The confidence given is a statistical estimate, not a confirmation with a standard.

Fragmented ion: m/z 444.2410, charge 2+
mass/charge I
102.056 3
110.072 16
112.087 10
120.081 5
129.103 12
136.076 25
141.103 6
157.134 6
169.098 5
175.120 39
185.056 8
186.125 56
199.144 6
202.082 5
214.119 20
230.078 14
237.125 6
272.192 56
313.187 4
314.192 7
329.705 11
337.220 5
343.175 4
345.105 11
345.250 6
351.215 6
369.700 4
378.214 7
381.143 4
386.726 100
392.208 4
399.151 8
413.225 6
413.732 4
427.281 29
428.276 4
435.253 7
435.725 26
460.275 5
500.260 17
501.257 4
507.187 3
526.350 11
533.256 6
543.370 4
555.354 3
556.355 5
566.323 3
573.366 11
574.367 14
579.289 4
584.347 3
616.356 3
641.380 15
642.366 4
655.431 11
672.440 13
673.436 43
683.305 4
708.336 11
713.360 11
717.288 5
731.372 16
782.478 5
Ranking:
#1 DNDVLRR (fair, 80%)
Observed mass: 886.467 Da
Labelled peaks: 112.087 immonium R-NH3 | 175.120 y_1 | 202.082 a_2 | 230.078 b_2 | 272.192 y_4++ | 314.192 y_2-NH3 | 329.705 y_5++ | 345.105 b_3 | 378.214 y_6-NH3++ | 386.726 y_6++ | 427.281 y_3-NH3 | 435.725 p-NH3++ | 526.350 y_4-NH3 | 543.370 y_4 | 641.380 y_5-NH3 | 713.360 b_6

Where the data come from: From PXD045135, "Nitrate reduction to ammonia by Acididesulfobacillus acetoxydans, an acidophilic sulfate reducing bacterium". Sample organism: Acididesulfobacillus acetoxydans. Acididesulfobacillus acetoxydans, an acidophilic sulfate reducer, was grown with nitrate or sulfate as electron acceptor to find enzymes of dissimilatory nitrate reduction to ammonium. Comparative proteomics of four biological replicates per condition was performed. Experimental condition: strain: DSM 29876; material: cells; medium: anoxic basal medium with glycerol and yeast extract; time: mid-exponential phase; treatment: nitrate as electron acceptor (20 mM nitrate). For digestion, trypsin was used. Instrument and fragmentation method: Orbitrap Exploris 480, HCD.